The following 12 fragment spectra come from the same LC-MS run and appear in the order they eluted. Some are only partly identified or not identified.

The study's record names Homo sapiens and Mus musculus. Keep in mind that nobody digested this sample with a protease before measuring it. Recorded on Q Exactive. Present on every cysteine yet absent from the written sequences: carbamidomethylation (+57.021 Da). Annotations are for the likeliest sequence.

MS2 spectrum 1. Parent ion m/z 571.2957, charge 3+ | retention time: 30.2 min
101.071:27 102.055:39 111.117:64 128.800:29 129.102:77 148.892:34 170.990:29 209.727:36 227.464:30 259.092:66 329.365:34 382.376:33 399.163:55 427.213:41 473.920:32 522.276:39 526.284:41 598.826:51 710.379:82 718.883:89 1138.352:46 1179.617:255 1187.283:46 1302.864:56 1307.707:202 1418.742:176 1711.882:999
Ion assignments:
427.213  b8 2+
526.284  b10 2+ +VV
1179.617  b11 +Q
1307.707  b12 +K
718.883  b13 2+ +E
259.092  y2-NH3
1418.742  b13-H2O
710.379  b13-NH3 2+
101.071  imm Q
102.055  imm E
Proposed sequence: GGARPREEVVQKEQE - 90%
Chemical formula: C70H118N24O26 | Precursor mass error: +0.2 ppm

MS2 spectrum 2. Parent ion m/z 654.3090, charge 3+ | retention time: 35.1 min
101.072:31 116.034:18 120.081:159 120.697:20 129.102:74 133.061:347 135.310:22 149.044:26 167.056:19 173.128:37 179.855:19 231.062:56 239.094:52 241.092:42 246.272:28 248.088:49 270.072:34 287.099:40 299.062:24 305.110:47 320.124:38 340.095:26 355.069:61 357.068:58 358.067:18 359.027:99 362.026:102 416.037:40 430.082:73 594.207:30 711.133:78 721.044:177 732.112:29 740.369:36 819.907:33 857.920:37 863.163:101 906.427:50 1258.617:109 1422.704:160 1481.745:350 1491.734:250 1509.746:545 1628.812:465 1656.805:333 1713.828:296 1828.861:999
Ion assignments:
133.061  y1 +N
248.088  y2 +D
305.110  y3 +G
1422.704  b15
1509.746  b16 +S
1656.805  b17 +F
1713.828  b18 +G
1828.861  b19 +D
116.034  y1-NH3
231.062  y2-NH3
287.099  y3-H2O
1491.734  b16-H2O
819.907  b17-H2O 2+
906.427  b19-NH3 2+
173.128  a2
1481.745  a16
1628.812  a17
320.124  internal FGD
120.081  imm F
Proposed sequence: TVTRSYRSVGGSGGGSFGDN - 90%
Chemical formula: C80H125N27O31 | Precursor mass error: +0.9 ppm

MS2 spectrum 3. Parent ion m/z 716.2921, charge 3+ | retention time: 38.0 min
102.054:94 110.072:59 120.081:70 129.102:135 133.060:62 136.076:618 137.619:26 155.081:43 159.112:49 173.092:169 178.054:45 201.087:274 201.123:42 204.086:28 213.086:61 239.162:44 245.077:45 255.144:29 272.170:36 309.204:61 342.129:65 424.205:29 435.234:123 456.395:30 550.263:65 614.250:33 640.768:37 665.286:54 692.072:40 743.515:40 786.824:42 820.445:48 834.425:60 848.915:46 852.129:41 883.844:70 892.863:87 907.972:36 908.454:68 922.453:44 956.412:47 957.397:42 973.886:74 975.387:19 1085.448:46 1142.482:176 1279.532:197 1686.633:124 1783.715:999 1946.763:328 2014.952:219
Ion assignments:
272.170  y2 +PR
435.234  y3 +Y
550.263  y4 +D
665.286  y5 +D
956.412  y7 +YQ
1085.448  y8 +E
1142.482  y9 +G
1279.532  y10 +H
1686.633  y13 +DEY
1783.715  y14 +P
1946.763  y15 +Y
973.886  y15 2+
201.087  b2 +AE
255.144  y2-NH3
883.844  y14-NH3 2+
173.092  a2
213.086  internal PD
245.077  internal DE
342.129  internal PDE
102.054  imm E
110.072  imm H
136.076  imm Y
Proposed sequence: AEYPDEYHGEYQDDYPR - 99%
Chemical formula: C95H123N23O35 | Precursor mass error: -0.3 ppm

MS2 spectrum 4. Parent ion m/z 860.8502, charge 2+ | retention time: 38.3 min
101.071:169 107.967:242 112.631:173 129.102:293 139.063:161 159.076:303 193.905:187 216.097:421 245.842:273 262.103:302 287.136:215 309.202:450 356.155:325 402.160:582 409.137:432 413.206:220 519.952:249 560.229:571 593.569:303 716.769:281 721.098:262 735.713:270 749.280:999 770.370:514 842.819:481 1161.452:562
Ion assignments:
262.103  y2 +NE
409.137  y3 +M[+15.9949]
749.280  y6 +PDQ
159.076  b2 +SA
560.229  b6
770.370  b8 +PL
356.155  b4-H2O
216.097  internal SQ
287.136  internal ASQ
402.160  internal SQAD
101.071  imm Q
Proposed sequence: SASQADPLSDPDQM[+15.9949]NE - 90%
Chemical formula: C67H105N19O32S | Precursor mass error: -2.0 ppm

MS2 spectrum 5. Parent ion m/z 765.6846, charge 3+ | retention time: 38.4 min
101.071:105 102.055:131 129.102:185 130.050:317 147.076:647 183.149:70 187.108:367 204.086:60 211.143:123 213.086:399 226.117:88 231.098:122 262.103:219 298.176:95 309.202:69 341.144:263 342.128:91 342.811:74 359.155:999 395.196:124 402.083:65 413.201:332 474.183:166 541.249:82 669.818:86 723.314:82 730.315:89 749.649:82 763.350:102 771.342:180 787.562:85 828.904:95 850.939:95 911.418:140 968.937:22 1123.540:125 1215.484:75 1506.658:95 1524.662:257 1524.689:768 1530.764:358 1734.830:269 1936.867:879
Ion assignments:
147.076  y1 +Q
262.103  y2 +D
359.155  y3 +P
474.183  y4 +D
771.342  y7 +PLS
231.098  b2 +TE
1123.540  b10
669.818  b12 2+ +SQ
1524.689  b14 +AD
1734.830  b16 +PL
1936.867  b18 +SD
968.937  b18 2+
130.050  y1-NH3
341.144  y3-H2O
213.086  b2-H2O
342.128  b3-H2O
1506.658  b14-H2O
183.149  internal PL-CO
211.143  internal PL
298.176  internal PLS
413.201  internal DPLS
101.071  imm Q
102.055  imm E
Proposed sequence: TEEKSRSFSASQADPLSDPDQ - 90%
Chemical formula: C94H147N27O40 | Precursor mass error: +0.9 ppm

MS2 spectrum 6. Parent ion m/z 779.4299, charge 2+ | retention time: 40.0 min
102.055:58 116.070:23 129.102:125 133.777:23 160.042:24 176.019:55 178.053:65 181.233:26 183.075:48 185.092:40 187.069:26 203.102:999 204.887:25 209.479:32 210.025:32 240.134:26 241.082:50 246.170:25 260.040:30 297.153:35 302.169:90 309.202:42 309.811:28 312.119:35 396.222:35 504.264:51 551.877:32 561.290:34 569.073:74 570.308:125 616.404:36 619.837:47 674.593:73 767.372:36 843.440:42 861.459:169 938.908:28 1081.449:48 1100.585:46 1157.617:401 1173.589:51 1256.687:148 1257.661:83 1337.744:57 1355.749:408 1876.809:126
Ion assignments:
203.102  y2 +PS
302.169  y3 +V
861.459  b9
1100.585  b12 +PAA
1157.617  b13 +G
1256.687  b14 +V
1355.749  b15 +V
185.092  y2-H2O
570.308  b13-H2O 2+
619.837  b14-H2O 2+
1337.744  b15-H2O
240.134  internal APA
297.153  internal PAAG
396.222  internal PAAGV
Proposed sequence: KTTTLSGTAPAAGVVPS - 90%
Chemical formula: C67H116N18O24 | Precursor mass error: +2.7 ppm

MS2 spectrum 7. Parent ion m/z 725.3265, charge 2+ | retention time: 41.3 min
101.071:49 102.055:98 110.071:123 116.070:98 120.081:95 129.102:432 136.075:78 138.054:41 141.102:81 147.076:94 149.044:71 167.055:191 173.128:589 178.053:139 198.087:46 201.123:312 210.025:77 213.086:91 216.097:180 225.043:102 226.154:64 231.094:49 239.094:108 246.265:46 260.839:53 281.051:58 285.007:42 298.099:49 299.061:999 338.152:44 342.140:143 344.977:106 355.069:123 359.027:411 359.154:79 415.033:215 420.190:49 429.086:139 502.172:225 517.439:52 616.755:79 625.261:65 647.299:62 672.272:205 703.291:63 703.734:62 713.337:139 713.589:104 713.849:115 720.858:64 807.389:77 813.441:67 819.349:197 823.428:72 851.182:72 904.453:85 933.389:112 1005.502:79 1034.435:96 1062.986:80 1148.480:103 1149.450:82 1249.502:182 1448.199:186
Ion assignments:
342.140  y3 +HDA
502.172  y4 +C
672.272  y6 +GI
819.349  y7 +F
933.389  y8 +N
1034.435  y9 +T
1148.480  y10 +N
625.261  y11 2+ +T
201.123  b2 +SI
616.755  y11-NH3 2+
173.128  a2
420.190  internal TNFG
110.071  imm H
120.081  imm F
Proposed sequence: SITNTNFGICHDA - 99%
Chemical formula: C60H92N18O22S | Precursor mass error: +2.1 ppm

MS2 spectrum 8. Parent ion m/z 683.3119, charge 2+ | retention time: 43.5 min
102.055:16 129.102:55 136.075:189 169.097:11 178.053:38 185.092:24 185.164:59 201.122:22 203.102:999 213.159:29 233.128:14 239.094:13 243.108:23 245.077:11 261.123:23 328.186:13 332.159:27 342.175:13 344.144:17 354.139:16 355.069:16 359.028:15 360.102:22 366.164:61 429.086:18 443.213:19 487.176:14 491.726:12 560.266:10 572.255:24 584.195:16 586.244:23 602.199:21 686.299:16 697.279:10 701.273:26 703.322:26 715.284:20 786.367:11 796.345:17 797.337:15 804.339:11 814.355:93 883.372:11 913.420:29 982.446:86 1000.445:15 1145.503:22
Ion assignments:
203.102  y2 +PS
366.164  y3 +Y
213.159  b2 +VL
328.186  b3 +D
443.213  b4 +D
572.255  b5 +E
686.299  b7 +GG
814.355  b8 +Q
913.420  b9 +V
1000.445  b10 +S
185.092  y2-H2O
796.345  b8-H2O
797.337  b8-NH3
982.446  b10-H2O
1145.503  b11-H2O
185.164  a2
233.128  internal YP-CO
243.108  internal GGQ
245.077  internal DE
261.123  internal YP
342.175  internal GGQV
344.144  internal LDD
360.102  internal DDE
102.055  imm E
136.075  imm Y
Proposed sequence: VLDDEGGQVSYPS - 99%
Chemical formula: C58H88N14O24 | Precursor mass error: -0.3 ppm

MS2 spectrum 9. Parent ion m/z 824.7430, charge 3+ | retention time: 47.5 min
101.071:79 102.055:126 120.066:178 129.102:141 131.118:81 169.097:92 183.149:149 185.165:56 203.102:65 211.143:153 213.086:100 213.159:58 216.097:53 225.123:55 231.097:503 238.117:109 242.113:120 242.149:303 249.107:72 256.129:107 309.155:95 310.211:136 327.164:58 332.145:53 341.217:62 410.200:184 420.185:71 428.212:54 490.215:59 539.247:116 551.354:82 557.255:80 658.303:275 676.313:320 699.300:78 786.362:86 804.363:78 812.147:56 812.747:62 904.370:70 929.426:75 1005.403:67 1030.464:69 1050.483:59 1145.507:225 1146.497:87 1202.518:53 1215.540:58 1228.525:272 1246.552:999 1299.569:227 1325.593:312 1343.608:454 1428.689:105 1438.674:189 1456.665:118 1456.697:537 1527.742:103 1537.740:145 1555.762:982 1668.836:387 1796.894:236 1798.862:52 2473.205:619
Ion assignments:
120.066  y1 +T
249.107  y2 +E
676.313  y7
804.363  y8 +Q
242.149  b2 +LQ
929.426  b8
1030.464  b9 +T
1145.507  b10 +D
1246.552  b11 +T
1343.608  b12 +P
1456.697  b13 +I
1555.762  b14 +V
1668.836  b15 +I
1796.894  b16 +Q
102.055  y1-H2O
231.097  y2-H2O
332.145  y3-H2O
490.215  y5-H2O
658.303  y7-H2O
786.362  y8-H2O
225.123  b2-NH3
1228.525  b11-H2O
1325.593  b12-H2O
1438.674  b13-H2O
1537.740  b14-H2O
1428.689  a13
169.097  internal PA
183.149  internal PI-CO
185.165  internal IV-CO
211.143  internal PI
213.159  internal IV
216.097  internal QS
238.117  internal PAS-H2O
256.129  internal PAS
310.211  internal PIV
327.164  internal PASA
341.217  internal VIQ
428.212  internal PASAT
551.354  internal PIVIQ
557.255  internal PASATE
101.071  imm Q
Proposed sequence: LQSDEREATDTPIVIQPASATET - 99%
Chemical formula: C103H170N28O42 | Precursor mass error: +1.8 ppm

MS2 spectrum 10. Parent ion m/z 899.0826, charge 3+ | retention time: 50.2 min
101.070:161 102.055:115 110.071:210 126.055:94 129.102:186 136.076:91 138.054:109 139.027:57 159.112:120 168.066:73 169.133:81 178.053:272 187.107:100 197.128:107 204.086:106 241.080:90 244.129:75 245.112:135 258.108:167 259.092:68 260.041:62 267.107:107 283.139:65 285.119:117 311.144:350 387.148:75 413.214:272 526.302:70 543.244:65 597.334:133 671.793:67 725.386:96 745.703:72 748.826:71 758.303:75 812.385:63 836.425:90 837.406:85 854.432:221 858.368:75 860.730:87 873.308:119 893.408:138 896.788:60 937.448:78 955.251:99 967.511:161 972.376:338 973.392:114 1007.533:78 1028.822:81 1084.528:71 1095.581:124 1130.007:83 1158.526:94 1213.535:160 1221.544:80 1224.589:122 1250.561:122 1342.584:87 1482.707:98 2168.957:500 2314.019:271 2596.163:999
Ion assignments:
285.119  y2 +EH
413.214  y3 +K
526.302  y4 +I
597.334  y5 +A
725.386  y6 +Q
854.432  y7 +E
967.511  y8 +I
1095.581  y9 +Q
1482.707  y12 +EEE
2314.019  y20
1221.544  y21 2+ +Q
2596.163  y23 +PG
197.128  b2 +VP
972.376  b10
1213.535  b12 +LQ
1342.584  b13 +E
267.107  y2-H2O
836.425  y7-H2O
837.406  y7-NH3
169.133  a2
893.408  precursor-NH3 3+
241.080  internal EE-H2O
258.108  internal QE
259.092  internal EE
283.139  internal PGQ
387.148  internal QEE
101.070  imm Q
102.055  imm E
110.071  imm H
Proposed sequence: VPGQGSSEDDLQEEEQIEQAIKEH - 99%
Chemical formula: C111H175N31O47 | Precursor mass error: +0.1 ppm

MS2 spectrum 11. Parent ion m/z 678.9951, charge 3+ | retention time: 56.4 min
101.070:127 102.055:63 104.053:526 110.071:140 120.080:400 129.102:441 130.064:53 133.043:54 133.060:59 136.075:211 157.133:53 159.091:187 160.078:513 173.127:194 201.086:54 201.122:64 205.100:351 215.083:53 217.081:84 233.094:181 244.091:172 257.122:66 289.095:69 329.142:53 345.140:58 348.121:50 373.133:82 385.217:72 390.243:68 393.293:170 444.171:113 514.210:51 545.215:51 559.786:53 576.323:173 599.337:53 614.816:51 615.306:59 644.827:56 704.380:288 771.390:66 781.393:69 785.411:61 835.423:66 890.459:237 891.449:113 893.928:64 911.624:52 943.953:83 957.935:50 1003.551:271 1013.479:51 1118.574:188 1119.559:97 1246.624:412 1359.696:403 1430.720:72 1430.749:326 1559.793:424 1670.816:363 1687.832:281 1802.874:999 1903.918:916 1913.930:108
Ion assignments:
390.243  y3 +RKS
576.323  y4 +W
704.380  y5 +Q
890.459  y6 +W
1003.551  y7 +L
1118.574  y8 +D
559.786  y8 2+
1246.624  y9 +Q
1359.696  y10 +I
1430.749  y11 +A
1559.793  y12 +E
1687.832  y13 +Q
1802.874  y14 +D
1903.918  y15 +T
233.094  b2 +MT
348.121  b3 +D
614.816  y9-H2O 2+
615.306  y9-NH3 2+
771.390  y12-H2O 2+
1670.816  y13-NH3
835.423  y13-H2O 2+
943.953  y15-NH3 2+
215.083  b2-H2O
205.100  a2
201.086  internal EA
217.081  internal TD
244.091  internal DQ
329.142  internal QEA
345.140  internal TDQ
373.133  internal DQE
444.171  internal DQEA
599.337  internal QWRK
101.070  imm Q
102.055  imm E
104.053  imm M
159.091  imm W
Proposed sequence: MTDQEAIQDLWQWRKS - 99%
Chemical formula: C89H135N25O28S | Precursor mass error: +0.3 ppm

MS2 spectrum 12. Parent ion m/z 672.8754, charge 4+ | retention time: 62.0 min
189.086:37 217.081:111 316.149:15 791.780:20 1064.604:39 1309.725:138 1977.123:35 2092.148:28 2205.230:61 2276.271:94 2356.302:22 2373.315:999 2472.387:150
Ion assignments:
2472.387  y22
217.081  b2 +SE
316.149  b3 +V
189.086  a2
Proposed sequence: SEVVRVQATGFNLLYEIISPRPSL - 60% / anything else - 40%